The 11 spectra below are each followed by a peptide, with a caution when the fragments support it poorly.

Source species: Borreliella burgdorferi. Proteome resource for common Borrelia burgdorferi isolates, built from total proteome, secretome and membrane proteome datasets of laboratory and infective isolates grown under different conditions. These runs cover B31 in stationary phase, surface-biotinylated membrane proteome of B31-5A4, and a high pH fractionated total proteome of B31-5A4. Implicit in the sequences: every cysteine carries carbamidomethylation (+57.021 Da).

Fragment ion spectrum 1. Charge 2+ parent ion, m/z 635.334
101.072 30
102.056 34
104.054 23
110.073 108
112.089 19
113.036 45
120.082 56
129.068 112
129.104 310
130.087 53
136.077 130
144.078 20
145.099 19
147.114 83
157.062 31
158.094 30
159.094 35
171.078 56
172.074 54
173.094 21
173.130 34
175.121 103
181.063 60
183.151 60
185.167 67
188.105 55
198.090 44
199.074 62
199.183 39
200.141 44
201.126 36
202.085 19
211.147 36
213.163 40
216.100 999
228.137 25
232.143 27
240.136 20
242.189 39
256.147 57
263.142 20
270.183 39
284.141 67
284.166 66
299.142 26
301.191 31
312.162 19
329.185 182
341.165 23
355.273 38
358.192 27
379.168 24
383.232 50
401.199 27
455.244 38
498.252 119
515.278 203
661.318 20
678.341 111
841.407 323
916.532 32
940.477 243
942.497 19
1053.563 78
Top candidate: no confident match
Measured neutral mass: 1268.653 Da

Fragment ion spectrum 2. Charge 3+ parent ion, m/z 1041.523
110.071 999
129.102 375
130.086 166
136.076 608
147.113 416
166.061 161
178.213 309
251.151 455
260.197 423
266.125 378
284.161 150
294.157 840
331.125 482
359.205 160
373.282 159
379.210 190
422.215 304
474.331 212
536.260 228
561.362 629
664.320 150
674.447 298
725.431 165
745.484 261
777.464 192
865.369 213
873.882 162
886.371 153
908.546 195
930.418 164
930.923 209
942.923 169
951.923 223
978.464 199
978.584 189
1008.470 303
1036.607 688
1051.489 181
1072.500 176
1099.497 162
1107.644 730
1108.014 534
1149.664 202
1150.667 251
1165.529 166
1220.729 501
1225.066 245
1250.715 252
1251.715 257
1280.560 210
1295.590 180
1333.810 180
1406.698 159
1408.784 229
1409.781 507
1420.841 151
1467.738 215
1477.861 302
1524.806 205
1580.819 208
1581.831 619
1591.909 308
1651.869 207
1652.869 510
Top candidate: [Acetyl]-IHQ[Deamidated]NN[Deamidated]GLDTENNHNGSLLAGAYAISTLIK
Confidence in the match: very weak, 20%
Alternative assignments: [Acetyl]-IHQNN[Deamidated]GLDTEN[Deamidated]NHNGSLLAGAYAISTLIK - very weak, 15%; [Acetyl]-IHQ[Deamidated]NNGLDTEN[Deamidated]NHNGSLLAGAYAISTLIK - very weak, 15%; [Acetyl]-IHQN[Deamidated]N[Deamidated]GLDTENNHNGSLLAGAYAISTLIK - very weak, 10%
The site of the modification is ambiguous.
Measured neutral mass: 3121.547 Da
Annotation (best match): y1 (147.113) | y2 (260.197) | y3 (373.282) | y4 (474.331) | y5 (561.362) | y6 (674.447) | y7 (745.484) | y8 (908.546) | y10 (1036.607) | y11 (1107.644) | y12 (1220.729) | y13 (1333.810) | y14 (1420.841) | y15 (1477.861) | y16 (1591.909) | b11 (1280.560) | b17++ (951.923) | b18++ (1008.470) | b20++ (1072.500) | b21++ (1108.014) | b23++ (1225.066) | y1-H2O (129.102) | y1-NH3 (130.086) | y27-H2O++ (1406.698) | b16-H2O++ (886.371) | b17-H2O++ (942.923) | b21-NH3++ (1099.497) | immonium H (110.071) | immonium Y (136.076)

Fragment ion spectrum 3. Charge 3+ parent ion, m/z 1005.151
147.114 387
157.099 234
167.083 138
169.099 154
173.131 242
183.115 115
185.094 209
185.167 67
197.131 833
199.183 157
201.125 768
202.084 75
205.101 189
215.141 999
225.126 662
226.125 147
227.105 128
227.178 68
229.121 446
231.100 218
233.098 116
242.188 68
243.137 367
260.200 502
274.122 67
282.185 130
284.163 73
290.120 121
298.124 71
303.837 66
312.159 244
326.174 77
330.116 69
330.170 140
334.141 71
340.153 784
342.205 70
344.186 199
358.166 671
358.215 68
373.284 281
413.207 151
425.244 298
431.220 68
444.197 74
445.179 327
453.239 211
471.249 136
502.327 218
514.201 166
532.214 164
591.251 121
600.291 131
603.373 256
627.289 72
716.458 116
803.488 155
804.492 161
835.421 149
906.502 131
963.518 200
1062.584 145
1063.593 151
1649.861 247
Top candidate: no reliable match
Measured neutral mass: 3012.431 Da

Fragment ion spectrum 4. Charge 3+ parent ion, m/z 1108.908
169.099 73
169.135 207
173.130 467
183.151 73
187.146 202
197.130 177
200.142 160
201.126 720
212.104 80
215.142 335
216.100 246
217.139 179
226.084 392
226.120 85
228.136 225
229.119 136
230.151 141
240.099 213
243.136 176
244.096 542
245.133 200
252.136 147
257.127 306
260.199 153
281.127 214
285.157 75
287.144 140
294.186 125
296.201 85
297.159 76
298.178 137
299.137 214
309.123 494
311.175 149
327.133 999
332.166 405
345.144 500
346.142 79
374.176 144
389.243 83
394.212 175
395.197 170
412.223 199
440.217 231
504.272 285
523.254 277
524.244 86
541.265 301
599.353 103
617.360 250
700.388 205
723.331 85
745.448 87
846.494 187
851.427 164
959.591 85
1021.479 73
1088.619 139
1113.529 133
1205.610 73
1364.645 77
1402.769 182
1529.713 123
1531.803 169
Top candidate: unidentified
Measured neutral mass: 3323.702 Da

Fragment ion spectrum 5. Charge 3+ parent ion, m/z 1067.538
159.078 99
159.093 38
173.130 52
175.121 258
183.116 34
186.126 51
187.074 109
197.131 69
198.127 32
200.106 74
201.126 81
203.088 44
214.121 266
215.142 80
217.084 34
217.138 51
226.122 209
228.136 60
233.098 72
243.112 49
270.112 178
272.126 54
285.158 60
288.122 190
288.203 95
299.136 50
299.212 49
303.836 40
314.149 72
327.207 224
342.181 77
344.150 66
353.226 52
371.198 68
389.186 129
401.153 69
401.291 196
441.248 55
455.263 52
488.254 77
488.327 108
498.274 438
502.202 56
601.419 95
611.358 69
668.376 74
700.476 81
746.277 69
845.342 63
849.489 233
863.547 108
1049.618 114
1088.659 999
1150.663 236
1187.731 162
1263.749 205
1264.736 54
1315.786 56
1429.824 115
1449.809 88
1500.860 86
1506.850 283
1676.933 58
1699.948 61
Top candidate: not identified
Measured neutral mass: 3199.592 Da

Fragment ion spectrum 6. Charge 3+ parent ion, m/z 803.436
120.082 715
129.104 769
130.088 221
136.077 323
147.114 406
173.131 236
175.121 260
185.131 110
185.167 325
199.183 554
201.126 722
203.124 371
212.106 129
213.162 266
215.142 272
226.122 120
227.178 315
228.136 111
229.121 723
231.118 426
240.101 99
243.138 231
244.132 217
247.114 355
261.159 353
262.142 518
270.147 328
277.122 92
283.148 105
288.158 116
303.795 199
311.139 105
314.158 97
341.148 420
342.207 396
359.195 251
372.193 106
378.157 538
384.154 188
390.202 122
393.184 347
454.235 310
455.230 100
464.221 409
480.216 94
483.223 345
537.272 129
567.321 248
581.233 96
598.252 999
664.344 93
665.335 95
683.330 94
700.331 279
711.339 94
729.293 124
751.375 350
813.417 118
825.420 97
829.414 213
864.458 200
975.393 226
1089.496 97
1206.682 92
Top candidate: no confident match
Measured neutral mass: 2407.286 Da

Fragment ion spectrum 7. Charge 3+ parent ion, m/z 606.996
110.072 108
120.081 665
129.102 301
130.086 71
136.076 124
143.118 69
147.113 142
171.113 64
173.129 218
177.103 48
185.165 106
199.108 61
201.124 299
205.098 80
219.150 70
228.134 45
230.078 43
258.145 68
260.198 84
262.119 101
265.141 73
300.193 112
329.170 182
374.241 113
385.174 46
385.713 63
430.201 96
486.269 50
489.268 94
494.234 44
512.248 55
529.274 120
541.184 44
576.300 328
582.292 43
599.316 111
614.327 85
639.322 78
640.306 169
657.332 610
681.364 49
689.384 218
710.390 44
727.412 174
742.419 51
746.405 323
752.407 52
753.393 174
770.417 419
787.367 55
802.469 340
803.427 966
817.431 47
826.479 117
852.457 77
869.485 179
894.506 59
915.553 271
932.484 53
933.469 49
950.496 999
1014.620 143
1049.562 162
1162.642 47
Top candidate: [Acetyl]-KGN[Deamidated]SVQIVFGGLSDNIK
Confidence in the match: strong, 90%
Molecular formula: C80H131N21O27
Monoisotopic mass: 1817.9523 Da
Measured neutral mass: 1817.966 Da
Order taken from the database: N3-Q6
Annotation: y1 (147.113) | y2 (260.198) | y3 (374.241) | y4 (489.268) | y5 (576.300) | y6 (689.384) | y7 (746.405) | y8 (803.427) | y9 (950.496) | y10 (1049.562) | y11 (1162.642) | b1 (171.113) | b2 (228.134) | y1-H2O (129.102) | y1-NH3 (130.086) | y9-H2O (932.484) | y9-NH3 (933.469) | b8-NH3 (852.457) | a1 (143.118) | int LS-CO (173.129) | int FG-CO (177.103) | int LS (201.124) | int FG (205.098) | int DN (230.078) | int GLS (258.145) | int FGG (262.119) | int N[Deamidated]SVQ (430.201) | immonium F (120.081)

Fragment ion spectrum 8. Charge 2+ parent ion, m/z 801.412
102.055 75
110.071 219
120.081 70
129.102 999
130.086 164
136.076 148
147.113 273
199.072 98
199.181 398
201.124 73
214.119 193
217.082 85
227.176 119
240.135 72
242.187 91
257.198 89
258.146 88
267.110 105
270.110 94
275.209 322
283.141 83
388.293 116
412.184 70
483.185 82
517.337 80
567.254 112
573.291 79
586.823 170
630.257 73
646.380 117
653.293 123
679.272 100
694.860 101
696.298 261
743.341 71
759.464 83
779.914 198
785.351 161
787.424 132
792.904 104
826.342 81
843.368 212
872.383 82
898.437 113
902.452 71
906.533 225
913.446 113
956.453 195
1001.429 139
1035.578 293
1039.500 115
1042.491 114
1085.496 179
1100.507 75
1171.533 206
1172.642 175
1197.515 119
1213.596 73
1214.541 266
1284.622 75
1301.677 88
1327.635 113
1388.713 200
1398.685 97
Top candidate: [Acetyl]-AVSEHEFIEEIKK via the M+1 peak
Confidence in the match: strong, 90%
Molecular formula: C72H113N17O24
Monoisotopic mass: 1599.8144 Da
Measured neutral mass: 1600.809 Da (M+1 peak)
Order taken from the database: A1-V2
Annotation: y1 (147.113) | y2 (275.209) | y3 (388.293) | y4 (517.337) | y5 (646.380) | y6 (759.464) | y7 (906.533) | y8 (1035.578) | y9 (1172.642) | y9++ (586.823) | y10 (1301.677) | y11 (1388.713) | y11++ (694.860) | y1-H2O (129.102) | y1-NH3 (130.086) | y2-H2O (257.198) | int SEHE (483.185) | immonium E (102.055) | immonium H (110.071) | immonium F (120.081)

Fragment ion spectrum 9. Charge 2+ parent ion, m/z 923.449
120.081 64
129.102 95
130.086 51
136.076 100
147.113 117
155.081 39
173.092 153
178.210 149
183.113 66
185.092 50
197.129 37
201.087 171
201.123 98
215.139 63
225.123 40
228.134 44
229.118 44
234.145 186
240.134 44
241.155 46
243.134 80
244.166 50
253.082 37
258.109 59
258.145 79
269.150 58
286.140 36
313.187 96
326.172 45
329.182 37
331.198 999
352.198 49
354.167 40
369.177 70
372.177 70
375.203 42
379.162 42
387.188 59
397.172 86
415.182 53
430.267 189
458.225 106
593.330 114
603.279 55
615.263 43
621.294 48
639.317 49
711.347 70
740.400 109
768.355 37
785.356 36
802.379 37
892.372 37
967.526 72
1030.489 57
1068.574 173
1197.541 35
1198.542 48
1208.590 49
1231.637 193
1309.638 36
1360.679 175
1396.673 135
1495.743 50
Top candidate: AEGN[Deamidated]LEYTNLFYVPSK
Confidence in the match: very strong, 99%
Molecular formula: C85H124N18O28
Monoisotopic mass: 1844.8832 Da
Measured neutral mass: 1844.883 Da
Order taken from the database: A1-E2, N4-L5, N9-L10
Annotation: y1 (147.113) | y2 (234.145) | y3 (331.198) | y4 (430.267) | y5 (593.330) | y6 (740.400) | y8 (967.526) | y9 (1068.574) | y10 (1231.637) | y11 (1360.679) | b2 (201.087) | b3 (258.109) | b6 (615.263) | y1-H2O (129.102) | y1-NH3 (130.086) | y3-H2O (313.187) | a2 (173.092) | int PS (185.092) | int VP (197.129) | int N[Deamidated]L-CO (201.123) | int LE-CO (215.139) | int LE-H2O (225.123) | int NL (228.134) | int N[Deamidated]L (229.118) | int LE (243.134) | int GN[Deamidated]L (286.140) | int TNL (329.182) | int NLF (375.203) | int YTN (379.162) | int EGN[Deamidated]L (415.182) | immonium F (120.081) | immonium Y (136.076)

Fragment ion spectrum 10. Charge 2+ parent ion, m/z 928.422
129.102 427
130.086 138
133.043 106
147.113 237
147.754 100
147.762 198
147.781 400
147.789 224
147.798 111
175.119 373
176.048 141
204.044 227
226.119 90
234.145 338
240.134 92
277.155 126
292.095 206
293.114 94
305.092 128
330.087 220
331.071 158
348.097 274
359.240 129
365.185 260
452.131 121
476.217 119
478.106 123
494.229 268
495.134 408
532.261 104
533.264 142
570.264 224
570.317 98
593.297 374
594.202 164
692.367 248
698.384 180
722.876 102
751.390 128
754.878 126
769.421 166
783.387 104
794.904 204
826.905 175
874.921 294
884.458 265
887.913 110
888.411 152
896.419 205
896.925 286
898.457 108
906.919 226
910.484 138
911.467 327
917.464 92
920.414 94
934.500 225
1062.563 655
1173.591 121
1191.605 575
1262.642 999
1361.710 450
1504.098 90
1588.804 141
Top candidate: [Acetyl]-CSGM[Oxidation]VAEGANKVVEMSK via the M+1 peak
Confidence in the match: very strong, 99%
Molecular formula: C74H127N21O28S3
Monoisotopic mass: 1853.8322 Da
Measured neutral mass: 1854.829 Da (M+1 peak)
Order taken from the database: G8-A9, N10-K11
Annotation: y1 (147.113) | y2 (234.145) | y3 (365.185) | y4 (494.229) | y5 (593.297) | y6 (692.367) | y8 (934.500) | y10 (1062.563) | y11 (1191.605) | y12 (1262.642) | y13 (1361.710) | y14++ (754.878) | y15++ (783.387) | y16++ (826.905) | y1-H2O (129.102) | y1-NH3 (130.086) | y4-H2O (476.217) | y11-H2O (1173.591) | y14-CH4SO++ (722.876) | y15-CH4SO++ (751.390) | y16-CH4SO (1588.804) | y16-CH4SO++ (794.904) | int SGM[Oxidation] (292.095) | immonium C(cam) (133.043)

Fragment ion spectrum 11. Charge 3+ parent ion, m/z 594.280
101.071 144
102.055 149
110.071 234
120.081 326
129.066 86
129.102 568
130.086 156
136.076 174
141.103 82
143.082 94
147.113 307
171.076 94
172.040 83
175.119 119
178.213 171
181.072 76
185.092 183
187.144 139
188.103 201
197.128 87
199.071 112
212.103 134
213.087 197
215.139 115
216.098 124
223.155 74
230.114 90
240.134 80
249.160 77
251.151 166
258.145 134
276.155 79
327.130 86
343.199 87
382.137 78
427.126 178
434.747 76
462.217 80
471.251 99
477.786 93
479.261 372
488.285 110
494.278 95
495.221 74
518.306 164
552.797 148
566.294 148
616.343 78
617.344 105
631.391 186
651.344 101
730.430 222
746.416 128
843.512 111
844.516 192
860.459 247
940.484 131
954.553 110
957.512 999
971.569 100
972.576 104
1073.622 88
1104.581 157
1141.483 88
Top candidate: unassigned
Measured neutral mass: 1779.818 Da